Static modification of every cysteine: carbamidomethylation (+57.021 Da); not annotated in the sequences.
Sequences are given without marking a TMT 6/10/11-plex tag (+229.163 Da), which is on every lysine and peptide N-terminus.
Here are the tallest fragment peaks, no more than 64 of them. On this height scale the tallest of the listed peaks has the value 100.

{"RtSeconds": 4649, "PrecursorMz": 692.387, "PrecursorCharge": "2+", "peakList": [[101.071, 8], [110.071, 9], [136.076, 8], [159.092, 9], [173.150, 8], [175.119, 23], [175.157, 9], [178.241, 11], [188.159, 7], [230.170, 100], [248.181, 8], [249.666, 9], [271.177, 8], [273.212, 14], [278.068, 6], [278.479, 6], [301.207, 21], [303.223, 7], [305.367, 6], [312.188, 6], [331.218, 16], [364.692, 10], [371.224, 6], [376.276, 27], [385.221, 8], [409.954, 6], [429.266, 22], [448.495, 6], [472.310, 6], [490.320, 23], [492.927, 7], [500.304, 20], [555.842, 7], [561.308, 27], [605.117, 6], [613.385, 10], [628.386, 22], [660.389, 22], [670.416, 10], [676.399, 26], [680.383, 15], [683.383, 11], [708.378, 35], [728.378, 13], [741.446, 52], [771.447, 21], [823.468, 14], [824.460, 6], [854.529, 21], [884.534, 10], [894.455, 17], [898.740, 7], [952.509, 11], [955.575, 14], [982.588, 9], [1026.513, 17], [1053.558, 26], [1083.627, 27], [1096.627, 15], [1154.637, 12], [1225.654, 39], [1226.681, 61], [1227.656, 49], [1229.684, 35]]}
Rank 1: TTEFWNK, 0.99
Chemical formula: C59[13C]8H100N12[15N]2O17; Explained intensity: 33%; Cleavages seen: 6 of 6; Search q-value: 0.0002; From protein: Coagulation factor X (F10, A0ABI7Y8P5); Organism: Felis catus; Order not shown by the fragments: none
Labelled peaks: 159.092 imm(W), 230.170 tag ion, 303.223 a1, 331.218 b1, 376.276 y1, 472.310 y2-H2O, 490.320 y2, 561.308 b3, 676.399 y3, 680.383 a4, 683.383 p-H2O^2, 708.378 b4, 823.468 y4, 894.455 b5, 952.509 y5, 1053.558 y6

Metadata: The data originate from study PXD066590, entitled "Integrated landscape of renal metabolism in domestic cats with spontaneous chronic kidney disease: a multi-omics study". The sample comes from Felis catus. Sample details: material: kidney medulla. The digestion used trypsin. Instrument used: Orbitrap Fusion Lumos.